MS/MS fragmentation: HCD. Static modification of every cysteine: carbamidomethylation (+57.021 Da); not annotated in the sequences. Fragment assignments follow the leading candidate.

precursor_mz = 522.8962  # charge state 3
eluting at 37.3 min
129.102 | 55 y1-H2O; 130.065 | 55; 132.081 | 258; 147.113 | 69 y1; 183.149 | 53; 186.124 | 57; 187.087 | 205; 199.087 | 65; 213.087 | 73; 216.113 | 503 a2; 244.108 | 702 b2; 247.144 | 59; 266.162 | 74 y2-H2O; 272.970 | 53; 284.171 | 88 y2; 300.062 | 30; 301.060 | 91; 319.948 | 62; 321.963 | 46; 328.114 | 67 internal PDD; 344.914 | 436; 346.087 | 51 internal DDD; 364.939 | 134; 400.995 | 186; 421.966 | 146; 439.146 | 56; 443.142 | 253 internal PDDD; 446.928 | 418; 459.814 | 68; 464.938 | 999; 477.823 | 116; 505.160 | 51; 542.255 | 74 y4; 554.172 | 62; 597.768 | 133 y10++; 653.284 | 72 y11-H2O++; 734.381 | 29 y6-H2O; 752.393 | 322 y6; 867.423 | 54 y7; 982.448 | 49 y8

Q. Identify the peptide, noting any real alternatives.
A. GWEPDDDPIEEHK - high, 99%

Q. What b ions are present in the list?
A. b2.

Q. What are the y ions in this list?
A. y1, y2, y4, y6, y7, y8 and y10.